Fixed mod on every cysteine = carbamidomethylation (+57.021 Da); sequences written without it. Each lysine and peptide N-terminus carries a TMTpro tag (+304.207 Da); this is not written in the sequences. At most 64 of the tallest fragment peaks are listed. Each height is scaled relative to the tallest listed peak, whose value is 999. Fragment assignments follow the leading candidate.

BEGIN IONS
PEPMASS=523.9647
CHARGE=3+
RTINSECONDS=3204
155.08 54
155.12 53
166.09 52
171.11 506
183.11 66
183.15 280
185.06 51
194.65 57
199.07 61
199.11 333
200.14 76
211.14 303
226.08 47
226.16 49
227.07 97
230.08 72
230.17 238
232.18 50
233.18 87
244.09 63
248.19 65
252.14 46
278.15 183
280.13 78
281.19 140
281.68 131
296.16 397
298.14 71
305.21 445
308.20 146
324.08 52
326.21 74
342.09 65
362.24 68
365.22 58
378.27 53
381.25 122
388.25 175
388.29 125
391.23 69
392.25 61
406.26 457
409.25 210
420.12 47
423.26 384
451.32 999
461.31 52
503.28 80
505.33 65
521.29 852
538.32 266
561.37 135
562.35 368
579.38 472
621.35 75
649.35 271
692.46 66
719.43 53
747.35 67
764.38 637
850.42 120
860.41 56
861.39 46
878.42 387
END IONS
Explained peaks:
y1+ 451.32
y1++ 226.16
y2+ 579.38
y3+ 692.46
b1+ 406.26
b2+ 521.29
b3+ 649.35
b4+ 764.38
b5+ 878.42
y2-H2O+ 561.37
y2-NH3+ 562.35
y2-NH3++ 281.68
b2-H2O+ 503.28
b4-NH3+ 747.35
b5-H2O+ 860.41
b5-NH3+ 861.39
a1+ 378.27
a3+ 621.35
a5+ 850.42
int. DN 230.08
int. DQ 244.09
cleaved tag 305.21
Peptide: TDQDNIQK - 99%
Mods: only the fixed ones | Chemical formula: C54[13C]14H114N14[15N]4O23 | Calculated mass: 1568.8655 Da | Mass error: +4.3 ppm | Intensity explained: 52% | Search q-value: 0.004 | Measured neutral mass: 1568.872 Da

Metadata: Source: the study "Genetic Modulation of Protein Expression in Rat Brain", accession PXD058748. The origin of the sample is Rattus norvegicus. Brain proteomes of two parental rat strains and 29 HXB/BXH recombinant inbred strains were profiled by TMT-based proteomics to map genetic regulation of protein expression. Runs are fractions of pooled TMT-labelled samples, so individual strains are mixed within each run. The protein sample was treated with trypsin for digestion. Precursors were fragmented using HCD; instrument: Orbitrap Fusion.